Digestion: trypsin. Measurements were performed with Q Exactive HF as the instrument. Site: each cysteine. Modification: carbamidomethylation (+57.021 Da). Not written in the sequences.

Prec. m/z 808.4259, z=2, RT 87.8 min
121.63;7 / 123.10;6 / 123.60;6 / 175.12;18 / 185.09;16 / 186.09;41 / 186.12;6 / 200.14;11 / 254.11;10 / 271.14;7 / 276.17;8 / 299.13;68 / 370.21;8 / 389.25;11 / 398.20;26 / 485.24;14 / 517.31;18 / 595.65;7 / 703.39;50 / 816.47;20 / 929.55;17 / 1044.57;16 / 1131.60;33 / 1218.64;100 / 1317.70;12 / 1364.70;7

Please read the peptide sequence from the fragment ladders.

From precursor m/z 808.4259 and charge 2+, the neutral mass comes to 1614.837 Da.

y ions read from the C-terminal end; the starting point is water plus a proton (19.018):
y1 175.12: +156.10 = R
y2 276.17: +101.05 = T
y3 389.25: +113.08 = L/I
y4 517.31: +128.06 = Q
y5 703.39: +186.08 = W
y6 816.47: +113.08 = L/I
y7 929.55: +113.08 = L/I
y8 1044.57: +115.02 = D
y9 1131.60: +87.03 = S
y10 1218.64: +87.04 = S
y11 1317.70: +99.06 = V
The last y ion falls 298.14 short of MH+, which corresponds to a gap, left open

Take a proton (1.007) as the start and read the b series from the N-terminus:
b2 185.09: +184.08 = maybe P + S; order not shown
b3 299.13: +114.04 = N
b4 398.20: +99.07 = V
b5 485.24: +87.04 = S

What the steps support is [184.08]NVSSDLLWQLTR; they leave the rest open. Leu and Ile weigh the same, so both are written L.

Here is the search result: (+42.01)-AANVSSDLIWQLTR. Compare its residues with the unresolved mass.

(+42.01)-AA weighs 184.085, for the gap of 184.08.
Calculated mass 1614.837 Da; observed 1614.837 Da.

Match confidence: secure
Ion assignments: y10 at 1218.64, b3 at 299.13, y5 at 703.39, int. AN at 186.09, y9 at 1131.60, b4 at 398.20, y6 at 816.47, y1 at 175.12, y4 at 517.31, y7 at 929.55, b2 at 185.09, y8 at 1044.57, b5 at 485.24, y11 at 1317.70, y3 at 389.25, a4 at 370.21, y2 at 276.17, a3 at 271.14